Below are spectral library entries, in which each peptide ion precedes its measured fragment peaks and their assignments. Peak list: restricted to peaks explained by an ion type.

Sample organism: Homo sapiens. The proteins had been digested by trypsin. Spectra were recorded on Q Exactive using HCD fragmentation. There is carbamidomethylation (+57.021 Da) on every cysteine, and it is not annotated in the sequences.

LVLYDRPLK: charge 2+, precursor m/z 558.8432
[
	129.102|76 "y1-H2O"
	130.087|17 "y1-NH3"
	136.076|26 "immonium Y"
	147.113|18 "y1"
	185.165|100 "a2"
	213.160|36 "b2"
	513.350|14 "y4"
	548.281|6 "internal-LYDR"
	628.378|13 "y5"
	791.441|22 "y6"
	904.523|21 "y7"
]
Confidence: firm, 99%